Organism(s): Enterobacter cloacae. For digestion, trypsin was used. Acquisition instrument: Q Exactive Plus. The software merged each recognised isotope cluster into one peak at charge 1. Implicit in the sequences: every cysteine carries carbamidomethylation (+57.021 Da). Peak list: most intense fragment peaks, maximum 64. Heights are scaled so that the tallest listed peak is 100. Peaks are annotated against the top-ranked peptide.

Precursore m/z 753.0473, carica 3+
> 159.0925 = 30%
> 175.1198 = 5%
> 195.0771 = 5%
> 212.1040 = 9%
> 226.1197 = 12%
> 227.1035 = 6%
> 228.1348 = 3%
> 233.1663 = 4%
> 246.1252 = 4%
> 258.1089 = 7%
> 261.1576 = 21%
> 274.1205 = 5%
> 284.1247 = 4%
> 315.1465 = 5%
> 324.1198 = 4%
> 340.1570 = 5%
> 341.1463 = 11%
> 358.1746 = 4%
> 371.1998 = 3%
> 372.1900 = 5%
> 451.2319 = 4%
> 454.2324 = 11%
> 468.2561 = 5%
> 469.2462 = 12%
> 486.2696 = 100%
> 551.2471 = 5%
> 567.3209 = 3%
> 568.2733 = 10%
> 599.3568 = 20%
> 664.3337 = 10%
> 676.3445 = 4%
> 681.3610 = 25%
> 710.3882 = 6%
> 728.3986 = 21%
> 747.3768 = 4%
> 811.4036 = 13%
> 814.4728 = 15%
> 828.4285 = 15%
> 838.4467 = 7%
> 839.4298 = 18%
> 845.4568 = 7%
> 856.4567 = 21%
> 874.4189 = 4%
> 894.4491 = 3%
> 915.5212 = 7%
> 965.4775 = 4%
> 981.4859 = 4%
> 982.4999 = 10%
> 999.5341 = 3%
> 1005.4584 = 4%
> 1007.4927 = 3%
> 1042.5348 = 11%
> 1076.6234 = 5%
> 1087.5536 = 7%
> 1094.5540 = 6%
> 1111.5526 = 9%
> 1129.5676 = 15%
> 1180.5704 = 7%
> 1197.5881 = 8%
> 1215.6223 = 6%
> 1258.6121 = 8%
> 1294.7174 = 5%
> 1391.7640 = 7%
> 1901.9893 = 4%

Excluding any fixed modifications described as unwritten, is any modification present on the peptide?
Yes, the following: carbamylation on K8.

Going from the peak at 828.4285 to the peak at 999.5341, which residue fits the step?
The spacing comes out at 171.1056. That corresponds to lysine (K) with carbamylation, residue mass 171.1008.

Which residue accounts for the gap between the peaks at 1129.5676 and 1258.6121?
Observed difference: 129.0445. Matching residue: glutamate (E). Residue mass: 129.0426.

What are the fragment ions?
y4 = 486.27; imm W = 159.09; b6 = 681.36; y2 = 261.16; y7 = 856.46; y6 = 728.40; y5 = 599.36; y7-NH3 = 839.43; b7 = 828.43; y9 = 1129.57; b7-NH3 = 811.40; internal PQ = 226.12; y4-NH3 = 469.25; b3 = 341.15; y8 = 1042.53; b4 = 454.23; b5 = 568.27; b6-NH3 = 664.33; b8-NH3 = 982.50; b9-NH3 = 1111.55; b2 = 212.10; b10-H2O = 1197.59; y10 = 1258.61; y7-H2O = 838.45; internal QE = 258.11; internal PE = 227.10; y6-H2O = 710.39; internal WQ = 315.15; internal SW = 274.12; y4-H2O = 468.26; b5-NH3 = 551.25; y3-NH3 = 372.19; b2-NH3 = 195.08; p-NH3+++ = 747.38; b3-NH3 = 324.12; internal SW-CO = 246.13; b8 = 999.53; internal PELNL = 567.32; internal LN = 228.13

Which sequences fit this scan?
NPELNLFK(+43.01)ESWQELPQNK (confidence 0.90)

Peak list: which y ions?
y2, y4, y5, y6, y7, y8, y9 and y10.